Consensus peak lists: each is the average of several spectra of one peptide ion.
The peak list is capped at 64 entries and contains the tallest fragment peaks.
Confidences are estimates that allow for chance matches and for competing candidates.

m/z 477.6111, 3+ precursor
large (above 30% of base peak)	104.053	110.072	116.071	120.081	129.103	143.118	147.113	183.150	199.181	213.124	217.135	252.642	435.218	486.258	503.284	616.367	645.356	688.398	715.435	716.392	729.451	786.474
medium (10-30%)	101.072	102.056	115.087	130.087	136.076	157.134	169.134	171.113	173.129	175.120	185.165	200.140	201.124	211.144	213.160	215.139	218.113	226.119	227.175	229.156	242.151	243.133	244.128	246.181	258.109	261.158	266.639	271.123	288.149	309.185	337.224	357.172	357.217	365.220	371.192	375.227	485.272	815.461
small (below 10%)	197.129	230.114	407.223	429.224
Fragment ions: y_1 +K at 147.11; y_2 +V at 246.18; y_3 +E at 375.23; y_4 +Q at 503.28; y_5 +L at 616.37; y_6 +V at 715.44; y_7 +A at 786.47; b_2 +MR at 288.15; b_3 +F at 435.22; b_3^2+ at 218.11; b_4^2+ +P at 266.64; b_5 +L at 645.36; b_6 +A at 716.39; b_7 +V at 815.46; y_1-H2O at 129.10; y_1-NH3 at 130.09; y_2-NH3 at 229.16; y_3-H2O at 357.22; y_4-H2O at 485.27; y_4-NH3 at 486.26; b_2-NH3 at 271.12; a_3 at 407.22; a_6 at 688.40; AV-CO internal at 143.12; AV internal at 171.11; PL-CO internal at 183.15; VL-CO internal at 185.17; PL internal at 211.14; VL internal at 213.16; QE-CO internal at 230.11; LQ internal at 242.15; QE internal at 258.11; QEV internal at 357.17; LQE internal at 371.19; imm. Q at 101.07; imm. E at 102.06; imm. M at 104.05; imm. F at 120.08
Assignment: MRFPLAVLQEVK
Match confidence: 99%
Alternative assignments: nothing close
Mods: none
Monoisotopic mass: 1429.8115 Da
Order not fixed by the main ion series: M1-R2

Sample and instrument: The sample was obtained from Escherichia coli. Fragmentation | HCD.